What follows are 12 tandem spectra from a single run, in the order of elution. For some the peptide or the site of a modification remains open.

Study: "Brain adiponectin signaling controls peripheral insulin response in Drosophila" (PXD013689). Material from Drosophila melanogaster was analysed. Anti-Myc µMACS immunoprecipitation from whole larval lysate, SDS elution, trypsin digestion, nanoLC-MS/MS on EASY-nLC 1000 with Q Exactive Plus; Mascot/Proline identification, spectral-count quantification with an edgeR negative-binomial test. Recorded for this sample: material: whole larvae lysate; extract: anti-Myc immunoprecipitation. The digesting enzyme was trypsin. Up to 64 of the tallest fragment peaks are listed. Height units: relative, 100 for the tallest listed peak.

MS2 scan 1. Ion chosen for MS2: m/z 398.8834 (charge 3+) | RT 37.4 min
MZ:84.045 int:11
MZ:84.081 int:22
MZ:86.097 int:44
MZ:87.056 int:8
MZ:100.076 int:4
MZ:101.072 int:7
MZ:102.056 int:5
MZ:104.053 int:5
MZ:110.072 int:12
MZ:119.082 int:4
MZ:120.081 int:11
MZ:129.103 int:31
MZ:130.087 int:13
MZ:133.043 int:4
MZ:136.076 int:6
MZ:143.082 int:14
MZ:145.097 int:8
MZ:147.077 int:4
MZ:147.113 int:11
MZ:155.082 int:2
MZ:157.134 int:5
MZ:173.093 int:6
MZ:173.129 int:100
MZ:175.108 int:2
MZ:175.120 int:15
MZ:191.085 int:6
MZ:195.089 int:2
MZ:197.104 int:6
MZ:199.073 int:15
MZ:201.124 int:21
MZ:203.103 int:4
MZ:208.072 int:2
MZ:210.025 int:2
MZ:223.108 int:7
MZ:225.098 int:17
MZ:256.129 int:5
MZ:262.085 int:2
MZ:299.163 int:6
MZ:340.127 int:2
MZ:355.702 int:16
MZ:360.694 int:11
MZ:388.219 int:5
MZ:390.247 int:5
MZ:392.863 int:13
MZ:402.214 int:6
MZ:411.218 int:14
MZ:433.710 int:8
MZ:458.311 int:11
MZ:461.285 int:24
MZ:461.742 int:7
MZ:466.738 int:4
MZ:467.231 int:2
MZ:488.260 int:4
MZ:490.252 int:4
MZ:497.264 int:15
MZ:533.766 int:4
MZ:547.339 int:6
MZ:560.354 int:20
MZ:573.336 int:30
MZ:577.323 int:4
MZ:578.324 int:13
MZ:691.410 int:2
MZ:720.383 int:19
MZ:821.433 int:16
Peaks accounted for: 175.120 [y1 +R] | 390.247 [y3 +SK] | 461.285 [y4 +A] | 560.354 [y5 +V] | 720.383 [y6 +C[+57.0215]] | 360.694 [y6++] | 821.433 [y7 +T] | 411.218 [y7++] | 461.742 [y8++ +T] | 497.264 [y9++ +A] | 201.124 [b2 +SL] | 402.214 [y7-H2O++] | 488.260 [y9-H2O++] | 173.129 [a2] | 145.097 [internal AT-CO] | 155.082 [internal AT-H2O] | 173.093 [internal AT] | 175.108 [internal TT-CO] | 203.103 [internal TT] | 262.085 [internal TC[+57.0215]] | 84.081 [imm(K-NH3)] | 86.097 [imm(L/I)] | 133.043 [imm(C(cam))]
ID: SLATTC[+57.0215]VASKR as its M+1 isotope (99%)

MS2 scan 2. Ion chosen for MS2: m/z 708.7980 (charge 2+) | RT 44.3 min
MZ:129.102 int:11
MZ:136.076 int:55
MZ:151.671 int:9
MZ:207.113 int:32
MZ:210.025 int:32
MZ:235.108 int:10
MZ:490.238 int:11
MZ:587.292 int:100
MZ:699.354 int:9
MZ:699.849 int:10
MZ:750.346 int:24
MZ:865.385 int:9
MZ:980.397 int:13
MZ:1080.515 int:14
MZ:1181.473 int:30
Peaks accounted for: 490.238 [y5] | 587.292 [y6 +P] | 750.346 [y7 +Y] | 865.385 [y8 +D] | 980.397 [y9 +D] | 1181.473 [y11 +SN] | 235.108 [b2 +YA] | 207.113 [a2] | 136.076 [imm(Y)]
ID: YASNDDYPGGSNR as its M+1 isotope (99%)

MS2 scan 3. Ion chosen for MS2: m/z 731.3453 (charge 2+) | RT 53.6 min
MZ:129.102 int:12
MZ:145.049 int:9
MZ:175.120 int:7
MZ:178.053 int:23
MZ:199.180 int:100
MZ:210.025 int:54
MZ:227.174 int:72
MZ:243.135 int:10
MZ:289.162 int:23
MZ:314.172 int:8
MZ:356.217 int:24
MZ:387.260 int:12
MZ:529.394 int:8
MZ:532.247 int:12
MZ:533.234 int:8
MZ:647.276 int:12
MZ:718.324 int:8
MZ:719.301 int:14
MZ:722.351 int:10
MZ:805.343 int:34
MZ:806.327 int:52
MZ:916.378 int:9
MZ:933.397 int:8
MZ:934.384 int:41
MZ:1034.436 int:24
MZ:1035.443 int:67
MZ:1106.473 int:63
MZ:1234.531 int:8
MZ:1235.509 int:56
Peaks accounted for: 175.120 [y1 +R] | 289.162 [y2 +N] | 533.234 [y4 +EN[+0.9840]] | 719.301 [y6 +AD] | 806.327 [y7 +S] | 934.384 [y8 +Q] | 1035.443 [y9 +T] | 1106.473 [y10 +A] | 1235.509 [y11 +E] | 227.174 [b2 +LL] | 356.217 [b3 +E] | 916.378 [y8-H2O] | 199.180 [a2] | 722.351 [precursor-H2O++] | 243.135 [internal LE] | 314.172 [internal LEA]
ID: LLEATQSADEN[+0.9840]NR (45%) or LLEATQ[+0.9840]SADENNR (45%)
The peaks do not settle the modification site.

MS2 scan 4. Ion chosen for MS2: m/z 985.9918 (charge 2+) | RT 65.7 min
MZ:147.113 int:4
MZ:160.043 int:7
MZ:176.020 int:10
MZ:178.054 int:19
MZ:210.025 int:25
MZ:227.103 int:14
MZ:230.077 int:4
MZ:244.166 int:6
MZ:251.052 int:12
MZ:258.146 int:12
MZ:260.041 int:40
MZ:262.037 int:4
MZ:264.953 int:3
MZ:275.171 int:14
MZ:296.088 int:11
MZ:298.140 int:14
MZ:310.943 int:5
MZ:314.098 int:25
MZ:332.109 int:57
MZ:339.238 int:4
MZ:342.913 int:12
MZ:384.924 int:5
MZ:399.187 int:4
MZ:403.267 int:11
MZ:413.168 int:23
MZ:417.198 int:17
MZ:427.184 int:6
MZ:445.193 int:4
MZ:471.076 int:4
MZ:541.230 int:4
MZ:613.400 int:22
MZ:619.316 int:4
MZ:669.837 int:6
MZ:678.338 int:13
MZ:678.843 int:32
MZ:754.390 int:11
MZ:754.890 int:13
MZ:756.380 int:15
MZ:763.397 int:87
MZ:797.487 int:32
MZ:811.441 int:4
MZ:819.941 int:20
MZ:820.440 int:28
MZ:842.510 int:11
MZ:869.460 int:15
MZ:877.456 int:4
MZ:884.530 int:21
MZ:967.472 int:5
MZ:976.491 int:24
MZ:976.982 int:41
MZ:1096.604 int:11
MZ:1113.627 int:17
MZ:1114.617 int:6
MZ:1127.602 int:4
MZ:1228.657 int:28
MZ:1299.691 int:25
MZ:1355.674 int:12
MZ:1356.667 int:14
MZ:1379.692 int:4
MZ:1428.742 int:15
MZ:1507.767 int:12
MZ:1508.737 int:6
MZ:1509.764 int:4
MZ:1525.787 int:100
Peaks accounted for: 147.113 [y1 +K] | 275.171 [y2 +Q] | 403.267 [y3 +K] | 613.400 [y5 +PI] | 797.487 [y7 +PS] | 884.530 [y8 +S] | 1113.627 [y10 +QT] | 1228.657 [y11 +D] | 1299.691 [y12 +A] | 1428.742 [y13 +E] | 1525.787 [y14 +P] | 763.397 [y14++] | 819.941 [y15++ +L] | 877.456 [y16++ +D] | 332.109 [b3 +ESD] | 445.193 [b4 +L] | 258.146 [y2-NH3] | 1096.604 [y10-NH3] | 1507.767 [y14-H2O] | 754.390 [y14-H2O++] | 754.890 [y14-NH3++] | 314.098 [b3-H2O] | 427.184 [b4-H2O] | 417.198 [a4] | 976.491 [precursor-H2O++] | 976.982 [precursor-NH3++] | 227.103 [internal PE] | 298.140 [internal PEA] | 339.238 [internal PIK] | 413.168 [internal PEAD] | 820.440 [y15++ 13C]
ID: ESDLPEADQTSPSPIKQK as its M+1 isotope (99%)

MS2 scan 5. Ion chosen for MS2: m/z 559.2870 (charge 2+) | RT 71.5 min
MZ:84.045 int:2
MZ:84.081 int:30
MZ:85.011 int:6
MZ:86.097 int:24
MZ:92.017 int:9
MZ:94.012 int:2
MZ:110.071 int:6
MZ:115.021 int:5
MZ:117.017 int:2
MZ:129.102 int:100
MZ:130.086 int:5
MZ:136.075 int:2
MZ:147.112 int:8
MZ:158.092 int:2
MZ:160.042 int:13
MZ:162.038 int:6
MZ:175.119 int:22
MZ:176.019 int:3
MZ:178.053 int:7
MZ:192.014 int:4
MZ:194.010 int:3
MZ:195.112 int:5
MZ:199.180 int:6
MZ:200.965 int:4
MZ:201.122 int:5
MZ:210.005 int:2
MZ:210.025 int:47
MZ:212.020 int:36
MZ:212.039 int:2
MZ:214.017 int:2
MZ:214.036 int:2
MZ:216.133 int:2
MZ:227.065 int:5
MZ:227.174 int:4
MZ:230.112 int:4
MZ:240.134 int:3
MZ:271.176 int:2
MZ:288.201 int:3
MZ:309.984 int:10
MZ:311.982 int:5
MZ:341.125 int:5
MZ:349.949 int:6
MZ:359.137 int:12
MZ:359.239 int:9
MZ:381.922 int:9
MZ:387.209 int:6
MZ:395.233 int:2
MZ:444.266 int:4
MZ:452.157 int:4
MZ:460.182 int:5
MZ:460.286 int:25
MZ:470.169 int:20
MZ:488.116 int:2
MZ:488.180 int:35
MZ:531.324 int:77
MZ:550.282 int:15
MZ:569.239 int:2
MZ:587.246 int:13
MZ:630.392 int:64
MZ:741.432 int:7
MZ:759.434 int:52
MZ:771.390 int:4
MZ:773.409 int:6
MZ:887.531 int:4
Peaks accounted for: 175.119 [y1 +R] | 288.201 [y2 +I] | 359.239 [y3 +A] | 460.286 [y4 +T] | 531.324 [y5 +A] | 630.392 [y6 +V] | 759.434 [y7 +E] | 887.531 [y8 +K] | 444.266 [y8++] | 359.137 [b3 +C[+39.9949]SK] | 488.180 [b4 +E] | 587.246 [b5 +V] | 158.092 [y1-NH3] | 271.176 [y2-NH3] | 341.125 [b3-H2O] | 470.169 [b4-H2O] | 569.239 [b5-H2O] | 460.182 [a4] | 550.282 [precursor-H2O++] | 216.133 [internal SK] | 84.045 [imm(E-H2O)] | 84.081 [imm(K-NH3)] | 86.097 [imm(L/I)]
ID: C[+39.9949]SKEVATAIR (75%)

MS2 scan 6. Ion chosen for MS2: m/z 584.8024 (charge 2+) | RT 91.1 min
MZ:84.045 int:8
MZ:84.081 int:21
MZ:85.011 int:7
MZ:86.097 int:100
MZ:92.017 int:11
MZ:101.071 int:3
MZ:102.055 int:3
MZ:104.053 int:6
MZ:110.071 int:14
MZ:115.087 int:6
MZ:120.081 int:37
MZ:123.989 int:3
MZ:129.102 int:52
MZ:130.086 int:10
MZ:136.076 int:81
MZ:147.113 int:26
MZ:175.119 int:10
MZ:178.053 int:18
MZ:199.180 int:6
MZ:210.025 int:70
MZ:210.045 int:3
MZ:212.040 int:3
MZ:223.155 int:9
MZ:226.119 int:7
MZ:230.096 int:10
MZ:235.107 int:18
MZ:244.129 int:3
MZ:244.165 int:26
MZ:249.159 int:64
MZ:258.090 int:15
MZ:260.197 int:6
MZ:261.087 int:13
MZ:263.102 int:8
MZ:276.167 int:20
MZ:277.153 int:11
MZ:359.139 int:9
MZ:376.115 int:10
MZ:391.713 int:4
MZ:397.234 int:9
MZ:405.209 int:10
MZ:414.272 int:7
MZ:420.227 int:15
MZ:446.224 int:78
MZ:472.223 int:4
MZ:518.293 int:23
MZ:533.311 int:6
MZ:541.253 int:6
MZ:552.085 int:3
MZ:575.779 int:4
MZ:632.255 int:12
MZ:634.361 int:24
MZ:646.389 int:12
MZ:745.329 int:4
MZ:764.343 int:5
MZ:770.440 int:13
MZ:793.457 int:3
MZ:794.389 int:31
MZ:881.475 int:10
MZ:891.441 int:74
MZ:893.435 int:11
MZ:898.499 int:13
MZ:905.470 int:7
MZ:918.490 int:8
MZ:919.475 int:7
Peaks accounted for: 147.113 [y1 +K] | 260.197 [y2 +I] | 420.227 [y3 +C[+57.0215]] | 533.311 [y4 +L] | 634.361 [y5 +T] | 794.389 [y6 +C[+57.0215]] | 891.441 [y7 +P] | 446.224 [y7++] | 277.153 [b2 +IY] | 129.102 [y1-H2O] | 130.086 [y1-NH3] | 249.159 [a2] | 575.779 [precursor-NH3++] | 230.096 [internal PC[+57.0215]-CO] | 258.090 [internal PC[+57.0215]] | 359.139 [internal PC[+57.0215]T] | 472.223 [internal PC[+57.0215]TL] | 632.255 [internal PC[+57.0215]TLC[+57.0215]] | 84.081 [imm(K-NH3)] | 86.097 [imm(L/I)] | 136.076 [imm(Y)]
ID: IYPC[+57.0215]TLC[+57.0215]IK as its M+1 isotope (99%)

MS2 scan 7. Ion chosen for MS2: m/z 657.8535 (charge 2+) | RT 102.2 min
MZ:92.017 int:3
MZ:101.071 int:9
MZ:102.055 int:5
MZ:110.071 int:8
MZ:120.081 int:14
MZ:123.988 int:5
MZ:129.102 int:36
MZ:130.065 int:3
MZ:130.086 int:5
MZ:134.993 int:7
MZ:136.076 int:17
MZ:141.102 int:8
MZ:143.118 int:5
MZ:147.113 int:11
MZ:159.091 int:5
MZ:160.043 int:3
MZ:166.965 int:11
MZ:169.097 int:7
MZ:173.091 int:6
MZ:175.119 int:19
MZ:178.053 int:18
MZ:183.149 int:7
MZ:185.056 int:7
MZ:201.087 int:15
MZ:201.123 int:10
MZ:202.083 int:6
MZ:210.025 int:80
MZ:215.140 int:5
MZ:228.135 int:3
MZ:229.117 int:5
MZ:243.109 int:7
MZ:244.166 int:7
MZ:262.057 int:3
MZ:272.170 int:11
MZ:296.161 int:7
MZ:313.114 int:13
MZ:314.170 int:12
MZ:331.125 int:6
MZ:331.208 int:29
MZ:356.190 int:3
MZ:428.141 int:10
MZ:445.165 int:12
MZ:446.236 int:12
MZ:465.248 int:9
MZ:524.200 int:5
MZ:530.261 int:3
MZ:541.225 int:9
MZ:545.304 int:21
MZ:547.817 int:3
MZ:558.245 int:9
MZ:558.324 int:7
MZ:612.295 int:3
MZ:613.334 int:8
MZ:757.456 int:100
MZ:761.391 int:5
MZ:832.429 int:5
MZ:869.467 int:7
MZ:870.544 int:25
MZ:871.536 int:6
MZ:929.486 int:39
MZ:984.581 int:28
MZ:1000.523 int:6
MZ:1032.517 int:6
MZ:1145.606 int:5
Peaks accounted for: 175.119 [y1 +R] | 331.208 [y3 +GV] | 446.236 [y4 +D] | 545.304 [y5 +V] | 757.456 [y7 +VL] | 870.544 [y8 +I] | 984.581 [y9 +N] | 331.125 [b3 +N[+0.9840]SQ] | 445.165 [b4 +N] | 558.245 [b5 +I] | 869.467 [b8 +VLV] | 547.817 [y10-H2O++] | 185.056 [b2-H2O] | 313.114 [b3-H2O] | 428.141 [b4-NH3] | 541.225 [b5-NH3] | 356.190 [internal QNI] | 101.071 [imm(Q)]
ID: N[+0.9840]SQNIVLVDGVR (75%) or NSQ[+0.9840]NIVLVDGVR (20%)
The peaks do not settle the modification site.

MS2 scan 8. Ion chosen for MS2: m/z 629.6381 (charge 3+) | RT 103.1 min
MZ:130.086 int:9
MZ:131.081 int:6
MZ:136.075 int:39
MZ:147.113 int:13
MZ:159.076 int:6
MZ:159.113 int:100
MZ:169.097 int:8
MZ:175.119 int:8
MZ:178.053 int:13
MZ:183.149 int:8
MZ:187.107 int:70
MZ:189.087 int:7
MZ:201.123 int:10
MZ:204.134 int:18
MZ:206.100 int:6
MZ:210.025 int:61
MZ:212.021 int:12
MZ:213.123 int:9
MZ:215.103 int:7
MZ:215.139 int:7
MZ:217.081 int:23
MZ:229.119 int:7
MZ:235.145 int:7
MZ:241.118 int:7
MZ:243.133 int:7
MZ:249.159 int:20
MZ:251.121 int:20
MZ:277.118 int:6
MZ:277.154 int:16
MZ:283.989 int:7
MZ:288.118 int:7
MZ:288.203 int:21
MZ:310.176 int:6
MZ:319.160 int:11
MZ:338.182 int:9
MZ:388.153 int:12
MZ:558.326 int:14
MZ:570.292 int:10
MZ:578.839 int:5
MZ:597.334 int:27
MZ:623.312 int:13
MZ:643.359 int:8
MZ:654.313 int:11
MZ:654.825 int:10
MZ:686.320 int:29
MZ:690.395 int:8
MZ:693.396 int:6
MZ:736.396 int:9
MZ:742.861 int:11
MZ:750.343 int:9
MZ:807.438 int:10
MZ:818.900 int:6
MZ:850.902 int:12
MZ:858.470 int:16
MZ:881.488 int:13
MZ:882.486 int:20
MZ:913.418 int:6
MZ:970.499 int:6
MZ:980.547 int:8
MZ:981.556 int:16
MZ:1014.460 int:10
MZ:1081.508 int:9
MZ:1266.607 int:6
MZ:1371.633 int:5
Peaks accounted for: 147.113 [y1 +K] | 858.470 [y7] | 130.086 [y1-NH3] | 251.121 [a2] | 136.075 [imm(Y)]
ID: MFEIVYEDPETQQKK as its M+2 isotope (35%)

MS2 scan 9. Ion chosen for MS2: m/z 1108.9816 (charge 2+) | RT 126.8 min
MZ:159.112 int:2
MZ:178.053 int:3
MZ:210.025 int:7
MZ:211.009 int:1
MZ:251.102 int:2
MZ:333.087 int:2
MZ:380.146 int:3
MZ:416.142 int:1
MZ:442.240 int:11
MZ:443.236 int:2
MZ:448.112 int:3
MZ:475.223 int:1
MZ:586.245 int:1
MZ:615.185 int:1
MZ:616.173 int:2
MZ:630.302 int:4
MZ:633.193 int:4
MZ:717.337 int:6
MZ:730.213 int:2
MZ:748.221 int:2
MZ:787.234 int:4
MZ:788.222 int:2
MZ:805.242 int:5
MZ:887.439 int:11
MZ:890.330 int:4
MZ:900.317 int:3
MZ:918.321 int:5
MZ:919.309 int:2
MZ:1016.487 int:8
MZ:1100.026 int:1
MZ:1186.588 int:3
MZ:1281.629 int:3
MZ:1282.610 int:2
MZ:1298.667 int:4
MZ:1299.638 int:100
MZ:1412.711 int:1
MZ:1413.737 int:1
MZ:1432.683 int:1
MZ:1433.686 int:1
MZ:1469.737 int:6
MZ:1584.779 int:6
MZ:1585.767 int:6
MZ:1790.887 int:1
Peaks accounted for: 442.240 [y4] | 630.302 [y6 +GM] | 717.337 [y7 +S] | 887.439 [y9 +GL] | 1016.487 [y10 +E] | 1186.588 [y12 +GL] | 1299.638 [y13 +P[+15.9949]] | 1412.711 [y14 +I] | 1469.737 [y15 +G] | 1584.779 [y16 +D] | 333.087 [b3 +DGC[+57.0215]] | 448.112 [b4 +D] | 633.193 [b6 +GQ] | 748.221 [b7 +D] | 805.242 [b8 +G] | 918.321 [b9 +I] | 1281.629 [y13-H2O] | 1282.610 [y13-NH3] | 615.185 [b6-H2O] | 616.173 [b6-NH3] | 730.213 [b7-H2O] | 787.234 [b8-H2O] | 788.222 [b8-NH3] | 900.317 [b9-H2O] | 890.330 [a9] | 416.142 [internal DGQD]
ID: DGC[+57.0215]DGQDGIP[+15.9949]GLEGLSGMP[+15.9949]GPR (70%)

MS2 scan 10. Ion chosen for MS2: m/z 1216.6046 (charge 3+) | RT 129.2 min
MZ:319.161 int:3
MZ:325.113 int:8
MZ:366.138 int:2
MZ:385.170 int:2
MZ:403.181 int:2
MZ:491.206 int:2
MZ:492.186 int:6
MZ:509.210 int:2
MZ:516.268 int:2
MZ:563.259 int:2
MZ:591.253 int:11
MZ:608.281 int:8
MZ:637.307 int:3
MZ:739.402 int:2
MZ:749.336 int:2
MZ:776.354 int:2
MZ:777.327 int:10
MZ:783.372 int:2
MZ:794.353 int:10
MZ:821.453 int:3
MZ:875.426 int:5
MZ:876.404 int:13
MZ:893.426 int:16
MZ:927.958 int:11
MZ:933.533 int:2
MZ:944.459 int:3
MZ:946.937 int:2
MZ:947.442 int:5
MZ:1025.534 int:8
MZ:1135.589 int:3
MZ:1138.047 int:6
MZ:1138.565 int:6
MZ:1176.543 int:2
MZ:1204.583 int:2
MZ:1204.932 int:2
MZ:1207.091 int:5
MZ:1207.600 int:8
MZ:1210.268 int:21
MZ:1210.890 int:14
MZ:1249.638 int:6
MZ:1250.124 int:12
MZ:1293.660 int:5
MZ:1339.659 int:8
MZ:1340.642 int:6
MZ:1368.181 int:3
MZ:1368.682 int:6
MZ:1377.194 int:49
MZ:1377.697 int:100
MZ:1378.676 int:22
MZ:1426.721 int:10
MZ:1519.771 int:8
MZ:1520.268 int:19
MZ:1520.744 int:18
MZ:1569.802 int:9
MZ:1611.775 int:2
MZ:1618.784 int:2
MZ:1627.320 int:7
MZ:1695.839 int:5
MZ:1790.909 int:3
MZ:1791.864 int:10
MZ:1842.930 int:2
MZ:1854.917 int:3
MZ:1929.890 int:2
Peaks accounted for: 933.533 [y8] | 1135.589 [y10 +SD] | 1025.534 [y20++] | 1249.638 [y24++] | 1377.194 [y27++ +PAS] | 1426.721 [y28++ +V] | 1519.771 [y29++ +W] | 509.210 [b4] | 608.281 [b5 +V] | 794.353 [b6 +W] | 893.426 [b7 +V] | 516.268 [y9-NH3++] | 1611.775 [y15-NH3] | 1368.181 [y27-H2O++] | 1368.682 [y27-NH3++] | 491.206 [b4-H2O] | 492.186 [b4-NH3] | 591.253 [b5-NH3] | 776.354 [b6-H2O] | 777.327 [b6-NH3] | 875.426 [b7-H2O] | 876.404 [b7-NH3] | 1210.268 [precursor-NH3+++] | 1377.697 [y27++ 13C] | 1520.268 [y29++ 13C]
ID: QQHDVWVPASPSYTPPGAVIAGHDSDRTPIYAGR as its M+2 isotope (60%)

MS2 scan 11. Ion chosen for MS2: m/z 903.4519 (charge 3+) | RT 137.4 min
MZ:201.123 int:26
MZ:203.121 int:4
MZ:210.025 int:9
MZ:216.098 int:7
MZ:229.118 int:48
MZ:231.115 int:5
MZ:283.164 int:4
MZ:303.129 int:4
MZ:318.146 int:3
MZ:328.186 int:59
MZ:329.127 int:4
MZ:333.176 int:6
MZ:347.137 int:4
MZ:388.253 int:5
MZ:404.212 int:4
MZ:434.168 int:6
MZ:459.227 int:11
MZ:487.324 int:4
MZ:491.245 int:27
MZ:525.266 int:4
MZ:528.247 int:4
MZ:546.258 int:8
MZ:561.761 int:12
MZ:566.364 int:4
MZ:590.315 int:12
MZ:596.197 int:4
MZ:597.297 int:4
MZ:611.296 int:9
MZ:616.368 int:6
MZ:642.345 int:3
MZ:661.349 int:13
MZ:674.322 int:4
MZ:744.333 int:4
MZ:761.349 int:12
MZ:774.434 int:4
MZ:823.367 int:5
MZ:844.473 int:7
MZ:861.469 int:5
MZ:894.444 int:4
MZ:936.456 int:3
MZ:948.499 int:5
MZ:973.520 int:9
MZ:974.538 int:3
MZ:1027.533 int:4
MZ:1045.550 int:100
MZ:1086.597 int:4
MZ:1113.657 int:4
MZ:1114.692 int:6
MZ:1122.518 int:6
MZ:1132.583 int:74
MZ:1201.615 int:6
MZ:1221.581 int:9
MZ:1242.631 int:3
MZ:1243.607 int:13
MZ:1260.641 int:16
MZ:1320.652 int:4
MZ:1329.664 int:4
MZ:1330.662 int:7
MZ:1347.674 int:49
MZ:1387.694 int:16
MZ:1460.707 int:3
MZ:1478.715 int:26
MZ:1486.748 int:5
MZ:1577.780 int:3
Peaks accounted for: 388.253 [y3 +LQK] | 487.324 [y4 +V] | 616.368 [y5 +E] | 844.473 [y7 +EV] | 973.520 [y8 +E] | 1086.597 [y9 +L] | 1201.615 [y10 +D] | 1330.662 [y11 +E] | 1387.694 [y12 +G] | 1486.748 [y13 +V] | 823.367 [b7] | 936.456 [b8 +I] | 1122.518 [b10 +AD] | 561.761 [b10++] | 1221.581 [b11 +V] | 611.296 [b11++] | 1320.652 [b12 +V]
ID: DKENHAQIADVVGEDLEEVEVLQK as its M+1 isotope (99%)

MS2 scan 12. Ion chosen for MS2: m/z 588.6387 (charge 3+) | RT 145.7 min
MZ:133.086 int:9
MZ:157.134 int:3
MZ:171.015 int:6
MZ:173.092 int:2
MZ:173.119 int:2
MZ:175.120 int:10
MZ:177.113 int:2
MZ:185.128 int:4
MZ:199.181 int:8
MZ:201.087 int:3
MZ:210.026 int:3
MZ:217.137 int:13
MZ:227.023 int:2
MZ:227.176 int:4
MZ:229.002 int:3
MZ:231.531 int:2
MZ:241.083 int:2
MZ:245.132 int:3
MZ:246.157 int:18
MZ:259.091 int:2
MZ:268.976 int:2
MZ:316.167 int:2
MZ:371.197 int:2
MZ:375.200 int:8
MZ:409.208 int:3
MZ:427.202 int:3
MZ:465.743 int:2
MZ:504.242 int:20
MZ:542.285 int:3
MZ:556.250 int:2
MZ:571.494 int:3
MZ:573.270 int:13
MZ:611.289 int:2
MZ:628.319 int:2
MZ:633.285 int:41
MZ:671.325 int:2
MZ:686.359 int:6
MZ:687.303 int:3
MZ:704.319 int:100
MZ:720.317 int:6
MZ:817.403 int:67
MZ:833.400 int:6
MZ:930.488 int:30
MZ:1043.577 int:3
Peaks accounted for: 175.120 [y1 +R] | 375.200 [y3 +AE] | 504.242 [y4 +Q[+0.9840]] | 633.285 [y5 +E] | 704.319 [y6 +A] | 817.403 [y7 +L] | 409.208 [y7++] | 687.303 [y6-NH3] | 465.743 [b8-NH3++] | 686.359 [b12-H2O++] | 157.134 [internal LA-CO] | 173.092 [internal AE-CO] | 185.128 [internal LA] | 201.087 [internal AE] | 241.083 [internal EQ[+0.9840]-H2O] | 259.091 [internal EQ[+0.9840]]
ID: ENNVYKAKLAEQ[+0.9840]AER (85%)